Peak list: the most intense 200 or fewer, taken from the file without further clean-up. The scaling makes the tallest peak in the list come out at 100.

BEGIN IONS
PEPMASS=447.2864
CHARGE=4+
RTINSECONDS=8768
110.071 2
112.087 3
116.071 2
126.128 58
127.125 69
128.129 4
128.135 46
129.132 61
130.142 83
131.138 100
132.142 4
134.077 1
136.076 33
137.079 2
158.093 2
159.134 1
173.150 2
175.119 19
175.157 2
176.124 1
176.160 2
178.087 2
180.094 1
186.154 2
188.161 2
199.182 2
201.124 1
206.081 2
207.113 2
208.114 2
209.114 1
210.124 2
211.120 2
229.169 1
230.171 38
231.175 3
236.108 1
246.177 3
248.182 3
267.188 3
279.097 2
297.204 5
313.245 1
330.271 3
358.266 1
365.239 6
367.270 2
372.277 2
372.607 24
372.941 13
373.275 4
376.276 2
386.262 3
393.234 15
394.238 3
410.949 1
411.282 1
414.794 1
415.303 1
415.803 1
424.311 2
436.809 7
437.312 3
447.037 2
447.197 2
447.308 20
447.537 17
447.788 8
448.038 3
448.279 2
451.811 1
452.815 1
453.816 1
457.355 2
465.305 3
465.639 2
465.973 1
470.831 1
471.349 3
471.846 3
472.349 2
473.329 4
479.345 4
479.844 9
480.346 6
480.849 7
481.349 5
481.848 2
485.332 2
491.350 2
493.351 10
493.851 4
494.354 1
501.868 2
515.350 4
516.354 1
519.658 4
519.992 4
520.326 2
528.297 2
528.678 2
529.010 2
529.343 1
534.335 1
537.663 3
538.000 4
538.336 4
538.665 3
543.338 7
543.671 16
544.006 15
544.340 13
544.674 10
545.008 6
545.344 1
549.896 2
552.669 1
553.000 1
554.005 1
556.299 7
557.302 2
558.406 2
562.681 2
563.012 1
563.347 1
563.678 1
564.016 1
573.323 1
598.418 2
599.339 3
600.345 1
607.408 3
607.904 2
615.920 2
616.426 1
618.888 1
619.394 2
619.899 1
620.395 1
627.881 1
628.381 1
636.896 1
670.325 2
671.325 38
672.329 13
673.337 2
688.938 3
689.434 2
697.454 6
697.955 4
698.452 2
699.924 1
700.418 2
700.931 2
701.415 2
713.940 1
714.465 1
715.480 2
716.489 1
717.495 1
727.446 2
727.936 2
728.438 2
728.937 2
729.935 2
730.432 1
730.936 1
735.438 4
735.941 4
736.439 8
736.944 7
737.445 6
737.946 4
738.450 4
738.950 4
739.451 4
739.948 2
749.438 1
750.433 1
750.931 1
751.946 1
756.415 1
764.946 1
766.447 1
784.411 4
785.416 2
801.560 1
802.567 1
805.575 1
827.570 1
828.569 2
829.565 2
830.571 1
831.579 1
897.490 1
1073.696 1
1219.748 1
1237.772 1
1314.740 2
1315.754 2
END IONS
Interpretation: [TMT6plex]-YYDILK[TMT6plex]K[TMT6plex]R
Chance of being right: 0.99
PTMs: a TMT 6/10/11-plex tag on the N-terminus, a TMT 6/10/11-plex tag on K6 and a TMT 6/10/11-plex tag on K7 | Elemental formula: C76[13C]12H143N16[15N]3O19 | Monoisotopic mass: 1785.1121 Da | Precursor mass error: +2.4 ppm | Share of listed intensity explained: 65% | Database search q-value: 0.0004 | Residues the ladder does not order: none
Assignments: R-NH3 immonium = 112.087 | tag reporter = 126.128 | tag reporter = 127.125 | tag reporter = 128.129 | tag reporter = 128.135 | tag reporter = 129.132 | tag reporter = 130.142 | tag reporter = 131.138 | tag reporter iso1 = 132.142 | Y immonium = 136.076 | Y immonium iso1 = 137.079 | y1-NH3 = 158.093 | y1 = 175.119 | y1 iso1 = 176.124 | cleaved tag = 230.171 | cleaved tag iso1 = 231.175 | int(YD) = 279.097 | a1 = 365.239 | y5+++ = 372.607 | y5+++ iso1 = 372.941 | y5+++ iso2 = 373.275 | b1 = 393.234 | b1 iso1 = 394.238 | y6+++ = 410.949 | y6+++ iso1 = 411.282 | y3-NH3++ = 436.809 | y3-NH3++ iso1 = 437.312 | y7+++ = 465.305 | y7+++ iso1 = 465.639 | y7+++ iso2 = 465.973 | int(LK[TMT6plex]) = 471.349 | int(LK[TMT6plex]) iso1 = 472.349 | y4-NH3++ = 493.351 | y4-NH3++ iso1 = 493.851 | y4-NH3++ iso2 = 494.354 | y4++ = 501.868 | y2-NH3 = 515.350 | y2-NH3 iso1 = 516.354 | y5-NH3++ = 549.896 | b2 = 556.299 | b2 iso1 = 557.302 | y5++ = 558.406 | y6-NH3++ = 607.408 | y6-NH3++ iso1 = 607.904 | y6++ = 615.920 | y6++ iso1 = 616.426 | b6++ = 627.881 | b6++ iso1 = 628.381 | b3 = 671.325 | b3 iso1 = 672.329 | b3 iso2 = 673.337 | y7-NH3++ = 688.938 | y7-NH3++ iso1 = 689.434 | y7++ = 697.454 | y7++ iso1 = 697.955 | y7++ iso2 = 698.452 | a4 = 756.415 | b4 = 784.411 | b4 iso1 = 785.416 | b5 = 897.490

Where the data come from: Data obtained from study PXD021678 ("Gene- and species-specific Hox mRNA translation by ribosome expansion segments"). The sample was prepared from Mus musculus. Sample details: strain: C3H/10T1/2; material: cell lysate; extract: 4xS1m aptamer RNA pulldown, RNase A eluate. The protein sample was treated with trypsin for digestion. The instrument in this experiment was LTQ Orbitrap Elite; ions were fragmented by HCD.